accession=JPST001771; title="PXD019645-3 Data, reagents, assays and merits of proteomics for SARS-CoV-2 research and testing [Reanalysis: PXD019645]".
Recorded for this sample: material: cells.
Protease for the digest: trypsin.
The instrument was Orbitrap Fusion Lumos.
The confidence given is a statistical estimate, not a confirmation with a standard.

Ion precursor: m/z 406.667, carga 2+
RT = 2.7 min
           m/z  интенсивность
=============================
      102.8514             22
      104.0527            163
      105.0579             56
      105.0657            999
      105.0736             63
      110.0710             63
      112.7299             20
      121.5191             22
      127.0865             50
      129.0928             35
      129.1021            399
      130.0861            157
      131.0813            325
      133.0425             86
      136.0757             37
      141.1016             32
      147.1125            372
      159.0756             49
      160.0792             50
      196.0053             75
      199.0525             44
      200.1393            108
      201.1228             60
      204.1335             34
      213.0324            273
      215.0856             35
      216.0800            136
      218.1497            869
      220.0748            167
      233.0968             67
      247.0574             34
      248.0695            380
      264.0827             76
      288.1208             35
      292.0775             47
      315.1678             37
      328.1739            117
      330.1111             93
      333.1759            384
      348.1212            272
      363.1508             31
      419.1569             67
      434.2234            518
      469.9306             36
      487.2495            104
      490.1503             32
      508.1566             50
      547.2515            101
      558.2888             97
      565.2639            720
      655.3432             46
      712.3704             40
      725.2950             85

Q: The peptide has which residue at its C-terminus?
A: K (lysine).

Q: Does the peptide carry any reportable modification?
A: Yes, as follows: carbamidomethylation on C2.

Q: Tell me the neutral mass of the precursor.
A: 811.319 Da, i.e. (m/z − 1.00728) × 2.

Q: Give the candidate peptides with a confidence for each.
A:
#1 SC[+57.0215]MTDAK (confidence 0.99)

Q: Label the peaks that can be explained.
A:
104.0527 → immonium M
129.1021 → y1-H2O
130.0861 → y1-NH3
133.0425 → immonium C(cam)
147.1125 → y1
200.1393 → y2-H2O
201.1228 → y2-NH3
215.0856 → int MT-H2O
218.1497 → y2
220.0748 → a2
233.0968 → int MT
248.0695 → b2
264.0827 → int C[+57.0215]M-CO
288.1208 → int TDA
292.0775 → int C[+57.0215]M
315.1678 → y3-H2O
330.1111 → int MTD-H2O
333.1759 → y3
348.1212 → int MTD
363.1508 → y6 2+
419.1569 → int MTDA
434.2234 → y4
547.2515 → y5-H2O
565.2639 → y5
725.2950 → y6

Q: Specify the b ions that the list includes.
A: b2.

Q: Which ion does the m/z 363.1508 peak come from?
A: The peak at m/z 363.1508 is y6 2+: the last 6 residues (CMTDAK), charge 2+.

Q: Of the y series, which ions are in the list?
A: y1, y2, y3, y4, y5 and y6.

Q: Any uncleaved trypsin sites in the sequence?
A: None were missed.